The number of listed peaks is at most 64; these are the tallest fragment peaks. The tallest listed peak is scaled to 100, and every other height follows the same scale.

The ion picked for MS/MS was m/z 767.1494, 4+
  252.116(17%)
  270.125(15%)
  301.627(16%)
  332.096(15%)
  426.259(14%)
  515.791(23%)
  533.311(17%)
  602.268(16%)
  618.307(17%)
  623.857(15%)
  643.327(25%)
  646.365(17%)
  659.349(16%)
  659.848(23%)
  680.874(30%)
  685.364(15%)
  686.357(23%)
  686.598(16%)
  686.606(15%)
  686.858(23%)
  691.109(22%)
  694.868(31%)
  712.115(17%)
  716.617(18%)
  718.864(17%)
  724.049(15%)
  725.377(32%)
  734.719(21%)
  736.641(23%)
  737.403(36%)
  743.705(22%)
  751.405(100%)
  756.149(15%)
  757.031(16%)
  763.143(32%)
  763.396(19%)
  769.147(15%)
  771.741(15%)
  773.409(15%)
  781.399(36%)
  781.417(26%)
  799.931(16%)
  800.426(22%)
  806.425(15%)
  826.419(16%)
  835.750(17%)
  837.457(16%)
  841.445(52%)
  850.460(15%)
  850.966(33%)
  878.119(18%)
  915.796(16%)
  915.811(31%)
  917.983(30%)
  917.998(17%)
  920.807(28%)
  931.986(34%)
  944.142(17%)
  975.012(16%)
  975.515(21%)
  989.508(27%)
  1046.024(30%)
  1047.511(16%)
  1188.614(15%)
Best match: DRVITTSTRTWALPTYNNHLYKQISS 90%
Mods: none
Formula: C136H213N39O42
Calculated monoisotopic mass: 3064.5730 Da
Cleavages seen: 11 of 25
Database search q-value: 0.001
Neutral mass: 3064.568 Da
Peptide ends: one end was not made by the enzyme
Peaks accounted for:
725.377  y6
975.515  y8 +HL
773.409  b7
659.349  b11^2+
694.868  b12^2+ +A
751.405  b13^2+ +L
799.931  b14^2+ +P
850.460  b15^2+ +T
931.986  b16^2+ +Y
1046.024  b18^2+ +NN
878.119  b22^3+
920.807  b23^3+ +Q
686.357  b12-NH3^2+
841.445  b15-H2O^2+
659.848  b11^2+ 13C
686.858  b12-NH3^2+ 13C
800.426  b14^2+ 13C

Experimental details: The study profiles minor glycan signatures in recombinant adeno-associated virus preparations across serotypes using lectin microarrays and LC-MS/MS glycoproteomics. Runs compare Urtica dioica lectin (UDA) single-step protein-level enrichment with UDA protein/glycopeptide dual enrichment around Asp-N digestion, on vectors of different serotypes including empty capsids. rAAV preparations enriched with Urtica dioica lectin at protein level, optionally Asp-N digested and glycopeptides re-enriched with UDA; LC-MS/MS on timsTOF fleX for glycopeptide identification. Conditions of this sample: organism: adeno-associated virus (recombinant vector); material: purified recombinant AAV vector preparation. Protease: Asp-N. The instrument in this experiment was timsTOF fleX MALDI-2.